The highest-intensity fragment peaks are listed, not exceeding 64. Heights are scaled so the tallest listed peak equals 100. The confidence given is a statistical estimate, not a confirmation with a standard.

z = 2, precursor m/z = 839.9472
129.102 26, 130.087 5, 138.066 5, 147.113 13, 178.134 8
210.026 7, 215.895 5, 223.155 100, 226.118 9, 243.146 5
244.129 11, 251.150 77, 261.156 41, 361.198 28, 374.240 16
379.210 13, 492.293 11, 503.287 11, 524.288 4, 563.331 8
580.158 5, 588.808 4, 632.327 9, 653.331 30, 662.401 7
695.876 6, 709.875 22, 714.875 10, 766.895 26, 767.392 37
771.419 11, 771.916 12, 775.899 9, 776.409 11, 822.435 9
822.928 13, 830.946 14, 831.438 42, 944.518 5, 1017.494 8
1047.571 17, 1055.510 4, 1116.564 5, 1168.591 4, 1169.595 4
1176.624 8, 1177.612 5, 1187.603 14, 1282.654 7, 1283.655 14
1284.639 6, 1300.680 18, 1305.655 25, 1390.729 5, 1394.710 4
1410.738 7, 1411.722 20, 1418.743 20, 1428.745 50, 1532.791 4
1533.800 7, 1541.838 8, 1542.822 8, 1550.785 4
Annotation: 129.102 (y1-H2O); 130.087 (y1-NH3); 147.113 (y1); 223.155 (a2); 243.146 (y2-H2O); 244.129 (y2-NH3); 251.150 (b2); 261.156 (y2); 361.198 (b3-H2O); 374.240 (y3); 379.210 (b3); 492.293 (b4); 503.287 (y4); 524.288 (b9²⁺); 563.331 (b5); 588.808 (b10²⁺); 632.327 (y5); 653.331 (b11²⁺); 662.401 (b6); 709.875 (b12²⁺); 714.875 (y12²⁺); 766.895 (b13²⁺); 767.392 (b13²⁺ M+1); 771.419 (y13²⁺); 771.916 (y13²⁺ M+1); 830.946 (precursor-H2O²⁺); 831.438 (precursor-NH3²⁺); 1017.494 (y8); 1047.571 (b9); 1116.564 (y9); 1169.595 (y10-H2O); 1176.624 (b10); 1187.603 (y10); 1283.655 (y11-NH3); 1300.680 (y11); 1305.655 (b11); 1410.738 (y12-H2O); 1411.722 (y12-NH3); 1418.743 (b12); 1428.745 (y12); 1532.791 (b13); 1533.800 (b13 M+1); 1541.838 (y13)
Interpretation: HIQLAVRNDEELNK
P(correct): 99%
Mods: none
Chemical formula: C71H119N23O24
Calculated mass: 1677.8798 Da
Matched intensity: 85%
Bond coverage: 11 of 13
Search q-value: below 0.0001
Order not fixed by the main ion series: R7-D9

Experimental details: Sample species: Ectocarpus siliculosus. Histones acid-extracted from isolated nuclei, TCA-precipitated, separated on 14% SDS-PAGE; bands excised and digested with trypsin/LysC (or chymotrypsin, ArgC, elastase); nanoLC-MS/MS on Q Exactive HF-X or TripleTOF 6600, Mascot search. Sample conditions: strain: Ec32; material: histones from isolated nuclei; extract: acid-extracted histones, SDS-PAGE gel band, protease digest. Proteins were proteolysed with trypsin. Instrument and fragmentation method: Q Exactive HF-X, HCD.